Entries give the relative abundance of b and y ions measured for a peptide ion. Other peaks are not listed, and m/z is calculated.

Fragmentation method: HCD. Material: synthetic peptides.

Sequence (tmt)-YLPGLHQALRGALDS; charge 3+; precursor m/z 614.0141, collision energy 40
106.050	10	y1
221.077	8	y2
393.234	54	b1
455.771	11	b6++
506.318	89	b2
519.800	14	b7++
534.283	8	y10++
555.319	9	b8++
603.370	6	b3
611.861	2	b9++
618.321	4	y6
660.392	100	b4
667.862	5	y13++
689.911	2	b10++
718.422	4	b11++
731.405	9	y7
753.941	7	b12++
773.476	63	b5
802.442	40	y8
910.535	3	b6
930.500	38	y9
1067.559	10	y10
1237.665	2	y12
1334.718	3	y13

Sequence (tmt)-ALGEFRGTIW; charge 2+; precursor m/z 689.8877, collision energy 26
205.097	17	y1
301.207	33	b1
318.181	11	y2
414.291	27	b2
452.266	38	b6++
471.313	5	b3
480.777	4	b7++
531.301	16	b8++
587.843	100	b9++
600.355	78	b4
632.352	3	y5
747.424	8	b5
779.420	60	y6
965.484	26	y8
1061.594	3	b8
1078.568	28	y9
1174.678	4	b9

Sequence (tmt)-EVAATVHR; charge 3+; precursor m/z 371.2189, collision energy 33
156.593	11	y2++
175.119	53	y1
206.127	9	y3++
256.651	8	y4++
292.169	3	y5++
312.178	66	y2
359.213	72	b1
411.246	43	y3
458.281	100	b2
512.294	45	y4
529.318	97	b3
583.331	26	y5
600.355	40	b4
654.368	4	y6
701.403	10	b5

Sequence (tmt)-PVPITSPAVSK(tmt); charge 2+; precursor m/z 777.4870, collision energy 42
327.223	12	b1
376.276	32	y1
426.291	100	b2
463.308	47	y2
523.344	4	b3
562.376	19	y3
633.413	5	y4
636.428	13	b4
730.466	42	y5
737.476	8	b5
817.498	14	y6
824.508	5	b6
918.546	11	y7
992.598	2	b8
1031.630	3	y8
1128.683	12	y9

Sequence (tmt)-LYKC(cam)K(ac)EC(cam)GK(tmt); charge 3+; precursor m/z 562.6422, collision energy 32
297.168	13	y3++
317.710	4	b3++
361.689	2	y4++
376.276	50	y1
397.725	1	b4++
433.297	62	y2
446.742	7	y5++
482.778	17	b5++
526.757	12	y6++
547.299	17	b6++
593.328	100	y3
627.315	4	b7++
634.413	28	b3
722.370	67	y4
794.443	7	b4
892.476	7	y5
964.549	8	b5
1052.507	3	y6
1093.591	3	b6

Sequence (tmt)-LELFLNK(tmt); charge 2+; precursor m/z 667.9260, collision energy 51
343.254	44	b1
376.276	14	y1
472.297	100	b2
490.319	12	y2
585.381	31	b3
603.403	6	y3
732.449	9	b4
750.471	2	y4
845.533	1	b5

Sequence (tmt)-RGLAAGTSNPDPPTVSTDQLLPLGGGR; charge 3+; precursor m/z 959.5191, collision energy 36
175.119	6	y1
346.183	4	y4
386.271	2	b1
428.764	4	b7++
472.280	8	b8++
529.301	29	b9++
556.320	33	y6
577.828	8	b10++
635.341	100	b11++
669.404	9	y7
683.867	6	b12++
755.915	2	y15++
782.488	5	y8
782.918	5	b14++
804.441	39	y16++
910.547	17	y9
926.492	2	b17++
943.552	6	b8
984.005	3	b18++
1025.574	8	y10
1048.035	4	b19++
1057.595	20	b9
1126.621	8	y11
1213.654	21	y12
1269.675	62	b11
1312.722	7	y13
1413.770	9	y14
1510.822	14	y15
1607.875	27	y16

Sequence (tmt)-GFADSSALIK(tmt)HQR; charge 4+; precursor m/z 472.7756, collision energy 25
175.119	5	y1
220.622	4	y3++
266.503	2	y4+++
287.192	2	b1
303.178	5	y2
304.198	6	y5+++
341.892	16	y6+++
365.571	21	y7+++
394.582	23	y8+++
399.251	34	y4++
423.593	33	y9+++
434.260	30	b2
440.236	13	y3
455.793	74	y5++
461.935	11	y10+++
485.614	1	y11+++
505.297	41	b3
512.335	100	y6++
529.308	2	b11+++
547.853	100	y7++
571.994	2	b12+++
591.369	72	y8++
620.324	62	b4
634.885	42	y9++
692.399	15	y10++
707.356	20	b5
724.929	3	b10++
794.388	13	b6
865.425	17	b7
978.509	4	b8

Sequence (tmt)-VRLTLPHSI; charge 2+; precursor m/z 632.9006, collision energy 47
110.071	100	imm. H
132.102	13	y1
329.239	27	b1
350.239	40	b4++
356.193	19	y3
406.781	18	b5++
453.246	7	y4
455.308	53	b6++
485.340	23	b2
523.837	10	b7++
598.424	10	b3
699.471	38	b4
812.556	26	b5

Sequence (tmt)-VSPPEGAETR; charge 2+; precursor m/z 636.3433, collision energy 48
175.119	64	y1
276.167	100	y2
329.239	70	b1
380.185	4	y7++
405.209	4	y3
416.271	67	b2
428.712	2	y8++
476.246	4	y4
513.323	4	b3
533.268	40	y5
662.310	5	y6
739.419	4	b5
759.363	15	y7
796.440	14	b6
856.416	18	y8
867.477	3	b7
943.448	12	y9
996.520	1	b8

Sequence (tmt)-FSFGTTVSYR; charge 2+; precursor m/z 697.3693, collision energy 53
175.119	100	y1
338.182	13	y2
377.239	66	b1
425.214	12	y3
464.271	71	b2
524.283	6	y4
611.339	24	b3
668.361	38	b4
769.408	13	b5
870.456	3	b6

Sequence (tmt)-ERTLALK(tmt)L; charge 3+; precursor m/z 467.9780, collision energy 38
132.102	9	y1
245.184	2	y2++
258.161	33	b2++
308.684	15	b3++
359.213	11	b1
365.226	10	b4++
400.745	18	b5++
457.287	14	b6++
489.360	100	y2
515.314	2	b2
522.361	14	y7++
602.444	57	y3
635.916	2	b7++
673.481	46	y4
729.446	3	b4
786.565	13	y5
800.483	8	b5
887.613	11	y6
913.567	13	b6